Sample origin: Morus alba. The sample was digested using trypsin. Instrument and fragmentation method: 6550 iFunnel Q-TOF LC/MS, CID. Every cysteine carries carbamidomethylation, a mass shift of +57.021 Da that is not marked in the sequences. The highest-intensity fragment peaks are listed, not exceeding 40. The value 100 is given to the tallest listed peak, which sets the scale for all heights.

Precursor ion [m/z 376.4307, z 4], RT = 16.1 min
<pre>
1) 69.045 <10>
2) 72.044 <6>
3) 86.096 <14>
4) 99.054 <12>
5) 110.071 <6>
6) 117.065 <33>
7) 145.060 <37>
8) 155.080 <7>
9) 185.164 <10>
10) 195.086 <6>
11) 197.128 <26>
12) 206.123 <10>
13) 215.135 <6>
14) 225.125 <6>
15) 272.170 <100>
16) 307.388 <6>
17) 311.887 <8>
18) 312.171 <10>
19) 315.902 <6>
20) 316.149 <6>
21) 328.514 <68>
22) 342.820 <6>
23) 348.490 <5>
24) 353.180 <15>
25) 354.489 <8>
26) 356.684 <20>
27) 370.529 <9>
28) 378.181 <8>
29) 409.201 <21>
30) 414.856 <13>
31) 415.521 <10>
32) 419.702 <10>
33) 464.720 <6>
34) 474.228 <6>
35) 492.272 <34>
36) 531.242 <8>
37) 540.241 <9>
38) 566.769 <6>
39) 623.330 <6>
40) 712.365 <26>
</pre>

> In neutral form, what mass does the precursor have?
M = (m/z − 1.00728) × 4 = 1501.694 Da.

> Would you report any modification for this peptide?
No, none to report.

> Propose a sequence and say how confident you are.
ELQADEGHPDVHR
Est. probability: 0.99

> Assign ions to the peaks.
| m/z | ion |
|---|---|
| 86.096 | immonium L/I |
| 110.071 | immonium H |
| 206.123 | y3 2+ |
| 215.135 | a2 |
| 225.125 | b2-H2O |
| 312.171 | y5 2+ |
| 316.149 | y8 3+ |
| 353.180 | b3-H2O |
| 378.181 | y10 3+ |
| 409.201 | y7 2+ |
| 464.720 | y8-H2O 2+ |
| 531.242 | y9 2+ |
| 540.241 | b5-NH3 |
| 566.769 | y10 2+ |
| 623.330 | y5 |

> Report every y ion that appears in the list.
y3, y5, y7, y8, y9 and y10.

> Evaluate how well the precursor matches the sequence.
The expected m/z is 376.4300, making the error +1.8 ppm.

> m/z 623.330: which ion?
What appears at m/z 623.330 is y5, namely the last 5 residues (PDVHR), charge 1+.

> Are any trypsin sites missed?
The peptide contains none.